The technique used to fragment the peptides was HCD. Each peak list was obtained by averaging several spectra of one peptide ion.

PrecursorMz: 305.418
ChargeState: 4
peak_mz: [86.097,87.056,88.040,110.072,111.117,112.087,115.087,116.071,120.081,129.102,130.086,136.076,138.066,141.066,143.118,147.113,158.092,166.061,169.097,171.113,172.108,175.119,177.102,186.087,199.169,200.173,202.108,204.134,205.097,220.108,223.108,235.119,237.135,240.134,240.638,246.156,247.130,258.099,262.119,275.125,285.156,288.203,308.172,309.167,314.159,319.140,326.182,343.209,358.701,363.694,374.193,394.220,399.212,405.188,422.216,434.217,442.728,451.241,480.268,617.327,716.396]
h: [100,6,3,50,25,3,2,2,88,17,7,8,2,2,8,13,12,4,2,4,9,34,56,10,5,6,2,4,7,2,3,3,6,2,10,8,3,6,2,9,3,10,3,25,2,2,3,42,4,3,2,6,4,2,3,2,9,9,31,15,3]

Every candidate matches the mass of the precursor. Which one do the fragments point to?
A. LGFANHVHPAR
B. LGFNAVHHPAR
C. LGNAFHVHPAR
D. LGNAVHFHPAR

The answer is B, LGFNAVHHPAR. Matched b and y ions by option: 10 for A, 13 for B, 10 for C and 8 for D.

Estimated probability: 99%
Marked peaks:
86.10: immonium L/I
87.06: immonium N
110.07: immonium H
112.09: immonium R-NH3
120.08: immonium F
143.12: a2
158.09: y1-NH3
169.10: internal-PA
171.11: b2
172.11: y3^2
175.12: y1
177.10: internal-GF-CO
186.09: internal-NA
205.10: internal-GF
235.12: internal-HP
237.14: internal-VH
240.64: y4^2
246.16: y2
247.13: internal-HH-CO
262.12: internal-FN
275.13: internal-HH
285.16: internal-NAV
308.17: internal-AVH
309.17: y5^2
319.14: internal-GFN
326.18: y3-NH3
343.21: y3
358.70: y6^2
374.19: internal-VHH
394.22: y7^2
422.22: internal-NAVH
442.73: y8-NH3^2
451.24: y8^2
480.27: y4
617.33: y5
716.40: y6